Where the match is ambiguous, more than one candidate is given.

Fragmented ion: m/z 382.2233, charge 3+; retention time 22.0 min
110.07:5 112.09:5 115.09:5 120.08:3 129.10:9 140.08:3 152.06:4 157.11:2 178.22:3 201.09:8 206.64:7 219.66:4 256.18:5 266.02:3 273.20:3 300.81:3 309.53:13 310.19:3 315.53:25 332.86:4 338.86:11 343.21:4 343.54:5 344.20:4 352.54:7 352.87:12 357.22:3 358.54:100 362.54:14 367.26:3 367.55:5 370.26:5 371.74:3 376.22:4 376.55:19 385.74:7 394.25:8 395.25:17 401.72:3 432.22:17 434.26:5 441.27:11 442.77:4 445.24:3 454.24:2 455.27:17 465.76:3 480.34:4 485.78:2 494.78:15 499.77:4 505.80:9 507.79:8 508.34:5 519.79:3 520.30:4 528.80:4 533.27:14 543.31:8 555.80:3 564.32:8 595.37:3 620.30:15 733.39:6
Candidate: RVRLSTGREA - 99%
Modifications: none | Theoretical neutral mass: 1143.6473 Da | Mass error: +0.7 ppm | Matched intensity: 34% | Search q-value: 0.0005 | Source protein: Small ribosomal subunit protein uS12m (MRPS12, O15235)
Assigned peaks: 376.55 is prec-NH3+++, 455.27 is b8-NH3++, 395.25 is b3-NH3, 432.22 is y4, 620.30 is y6, 494.78 is y9++, 533.27 is y5, 201.09 is y2-H2O, 385.74 is b7++, 206.64 is b3++, 733.39 is y7, 508.34 is b4-NH3, 256.18 is b2, 112.09 is Imm-R-NH3, 376.22 is prec-H2O+++, 445.24 is y8++, 595.37 is b5-NH3, 519.79 is b9-NH3++, 120.08 is b2-NH3++, 357.22 is b6++, 485.78 is y9-H2O++

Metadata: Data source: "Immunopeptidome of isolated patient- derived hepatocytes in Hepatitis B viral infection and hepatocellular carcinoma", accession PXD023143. Organism: Homo sapiens. Recorded for this sample: extract: HLA-I bound peptides (immunoprecipitation). Digestion enzyme: none used. For these measurements the instrument was Orbitrap Fusion Lumos and fragmentation was done by HCD.